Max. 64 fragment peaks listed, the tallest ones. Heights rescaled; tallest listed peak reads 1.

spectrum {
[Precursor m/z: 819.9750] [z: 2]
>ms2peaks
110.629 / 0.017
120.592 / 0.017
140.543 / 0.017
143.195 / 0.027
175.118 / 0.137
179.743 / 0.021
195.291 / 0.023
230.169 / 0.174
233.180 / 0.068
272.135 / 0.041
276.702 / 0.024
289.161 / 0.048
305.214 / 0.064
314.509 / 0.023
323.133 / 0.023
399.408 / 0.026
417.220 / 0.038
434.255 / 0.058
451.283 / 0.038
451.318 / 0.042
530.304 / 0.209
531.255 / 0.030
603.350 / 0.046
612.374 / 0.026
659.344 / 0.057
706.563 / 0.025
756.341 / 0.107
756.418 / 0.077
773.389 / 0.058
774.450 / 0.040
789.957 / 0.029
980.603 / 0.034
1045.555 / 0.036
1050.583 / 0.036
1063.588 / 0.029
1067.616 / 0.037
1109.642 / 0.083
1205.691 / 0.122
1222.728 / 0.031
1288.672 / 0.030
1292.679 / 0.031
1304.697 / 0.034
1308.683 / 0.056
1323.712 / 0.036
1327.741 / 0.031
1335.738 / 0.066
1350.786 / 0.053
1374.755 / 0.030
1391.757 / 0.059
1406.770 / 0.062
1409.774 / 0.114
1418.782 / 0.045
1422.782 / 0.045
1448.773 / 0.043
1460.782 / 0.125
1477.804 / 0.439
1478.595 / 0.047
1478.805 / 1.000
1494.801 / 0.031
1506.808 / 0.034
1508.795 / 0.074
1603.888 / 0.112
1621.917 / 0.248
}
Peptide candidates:
- [+304.2071]-EK[+304.2071]NEIQNR 0.99
Modifications: a TMTpro tag on the N-terminus and a TMTpro tag on K2
Monoisotopic mass: 1637.9346 Da
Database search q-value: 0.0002
Protein's organism: Mus musculus
Observed mass: 1637.935 Da
Order taken from the database: none
Peak labels: 175.118 = y1, 289.161 = y2, 417.220 = y3, 530.304 = y4, 659.344 = y5, 773.389 = y6, 1205.691 = y7, 603.350 = y7++, 434.255 = b1, 980.603 = b3, 1109.642 = b4, 1222.728 = b5, 1350.786 = b6, 272.135 = y2-NH3, 305.214 = tag ion

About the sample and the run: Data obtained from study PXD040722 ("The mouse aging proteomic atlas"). The sample was sourced from Mus musculus. Digestion enzyme: trypsin. Measured on Orbitrap Fusion Lumos.